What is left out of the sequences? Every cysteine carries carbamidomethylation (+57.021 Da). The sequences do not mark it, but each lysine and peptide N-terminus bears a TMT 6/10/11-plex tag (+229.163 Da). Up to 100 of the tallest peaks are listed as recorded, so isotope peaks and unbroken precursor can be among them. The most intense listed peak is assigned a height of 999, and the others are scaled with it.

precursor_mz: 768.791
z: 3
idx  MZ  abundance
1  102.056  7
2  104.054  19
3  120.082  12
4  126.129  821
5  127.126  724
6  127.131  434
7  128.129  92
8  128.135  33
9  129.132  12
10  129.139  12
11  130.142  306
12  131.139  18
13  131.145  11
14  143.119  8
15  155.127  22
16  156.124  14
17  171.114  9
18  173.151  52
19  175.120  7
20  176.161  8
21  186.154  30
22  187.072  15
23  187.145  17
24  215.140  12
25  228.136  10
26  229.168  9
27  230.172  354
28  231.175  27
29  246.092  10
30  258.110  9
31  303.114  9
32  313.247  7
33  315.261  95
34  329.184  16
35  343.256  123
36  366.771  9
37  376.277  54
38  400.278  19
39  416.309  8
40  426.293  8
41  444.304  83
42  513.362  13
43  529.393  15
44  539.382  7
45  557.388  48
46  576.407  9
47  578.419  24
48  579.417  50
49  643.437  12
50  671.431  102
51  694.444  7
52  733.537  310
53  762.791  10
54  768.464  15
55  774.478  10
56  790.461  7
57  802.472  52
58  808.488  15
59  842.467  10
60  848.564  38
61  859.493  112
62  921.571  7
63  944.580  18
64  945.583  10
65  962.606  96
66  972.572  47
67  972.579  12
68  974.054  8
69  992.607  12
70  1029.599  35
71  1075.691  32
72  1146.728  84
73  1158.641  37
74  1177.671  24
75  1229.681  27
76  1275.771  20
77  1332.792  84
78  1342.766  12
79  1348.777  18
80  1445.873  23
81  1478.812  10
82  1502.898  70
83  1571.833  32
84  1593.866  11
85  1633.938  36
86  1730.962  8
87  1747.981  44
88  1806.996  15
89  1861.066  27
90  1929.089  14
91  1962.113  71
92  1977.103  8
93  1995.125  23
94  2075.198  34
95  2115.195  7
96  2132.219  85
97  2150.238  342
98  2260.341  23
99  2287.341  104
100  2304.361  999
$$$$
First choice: ITLNMGLGEAINDKK
ID confidence: 99%
Could also be: none found
Elemental formula: C93[13C]12H181N22[15N]3O29S; Calculated mass: 2303.3491 Da; Intensity explained: 85%; Protein: Large ribosomal subunit protein uL5 (rplE, Q0K631); Taxon: Cupriavidus necator; Neutral mass: 2303.351 Da; Order taken from the database: none
Fragment annotation: 376.28 (y1) | 733.54 (y2) | 848.56 (y3) | 962.61 (y4) | 1075.69 (y5) | 1146.73 (y6) | 1275.77 (y7) | 1332.79 (y8) | 1445.87 (y9) | 1502.90 (y10) | 1633.94 (y11) | 1747.98 (y12) | 1861.07 (y13) | 1962.11 (y14) | 343.26 (b1) | 444.30 (b2) | 557.39 (b3) | 671.43 (b4) | 802.47 (b5) | 859.49 (b6) | 972.57 (b7) | 1029.60 (b8) | 1158.64 (b9) | 1229.68 (b10) | 1342.77 (b11) | 1571.83 (b13) | 1929.09 (b14) | 1730.96 (y12-NH3) | 426.29 (b2-H2O) | 539.38 (b3-H2O) | 842.47 (b6-NH3) | 315.26 (a1) | 416.31 (a2) | 529.39 (a3) | 643.44 (a4) | 774.48 (a5) | 944.58 (a7) | 762.79 (prec-H2O^3+) | 2304.36 (prec) | 143.12 (internal GL-CO) | 171.11 (internal GL) | 187.07 (internal GE) | 187.15 (internal TL-CO) | 215.14 (internal TL) | 228.14 (internal LN) | 246.09 (internal NM) | 258.11 (internal GEA) | 303.11 (internal NMG) | 329.18 (internal TLN) | 102.06 (imm E) | 104.05 (imm M) | 230.17 (cleaved tag) | 126.13 (reporter) | 127.13 (reporter) | 127.13 (reporter) | 128.13 (reporter) | 128.14 (reporter) | 129.13 (reporter) | 129.14 (reporter) | 130.14 (reporter) | 131.14 (reporter) | 131.15 (reporter) | 231.18 (cleaved tag M+1) | 945.58 (a7 M+1)

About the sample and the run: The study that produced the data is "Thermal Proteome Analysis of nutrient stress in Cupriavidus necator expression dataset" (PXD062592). The sample analysed here came from Cupriavidus necator H16. The sample: strain: H16; material: cells. Cleavage enzyme: trypsin. The instrument was Q Exactive. Multiply charged fragments may be listed at their singly charged m/z, since the data were charge-deconvoluted.